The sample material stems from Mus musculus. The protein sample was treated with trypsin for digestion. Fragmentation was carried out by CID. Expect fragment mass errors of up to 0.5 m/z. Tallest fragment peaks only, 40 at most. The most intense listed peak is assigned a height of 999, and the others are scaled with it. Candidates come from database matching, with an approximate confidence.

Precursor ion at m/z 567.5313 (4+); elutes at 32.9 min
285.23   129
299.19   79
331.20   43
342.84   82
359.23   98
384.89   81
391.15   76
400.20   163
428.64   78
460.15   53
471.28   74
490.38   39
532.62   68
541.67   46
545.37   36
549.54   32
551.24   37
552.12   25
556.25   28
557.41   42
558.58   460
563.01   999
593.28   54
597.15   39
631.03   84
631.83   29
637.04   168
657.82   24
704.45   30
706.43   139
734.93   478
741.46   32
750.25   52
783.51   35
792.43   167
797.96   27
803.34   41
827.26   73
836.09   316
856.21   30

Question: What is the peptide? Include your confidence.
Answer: [TMT6plex]-ETHSDGPEQC[Carbamidomethyl]ELVQRPR
P(correct): 99%

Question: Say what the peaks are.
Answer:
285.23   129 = unknown
299.19   79 = unknown
331.20   43 = a1
342.84   82 = b4++
359.23   98 = b1
384.89   81 = y6++
391.15   76 = unknown
400.20   163 = b5++
428.64   78 = unknown
460.15   53 = b2
471.28   74 = unknown
490.38   39 = unknown
532.62   68 = unknown
541.67   46 = unknown
545.37   36 = unknown
549.54   32 = unknown
551.24   37 = unknown
552.12   25 = unknown
556.25   28 = y4
557.41   42 = unknown
558.58   460 = unknown
563.01   999 = precursor-H2O++++
593.28   54 = y9++
597.15   39 = unknown
631.03   84 = unknown
631.83   29 = unknown
637.04   168 = y16+++
657.82   24 = y10++
704.45   30 = unknown
706.43   139 = y11++
734.93   478 = y12++
741.46   32 = unknown
750.25   52 = unknown
783.51   35 = unknown
792.43   167 = y13++
797.96   27 = unknown
803.34   41 = unknown
827.26   73 = unknown
836.09   316 = y14++
856.21   30 = unknown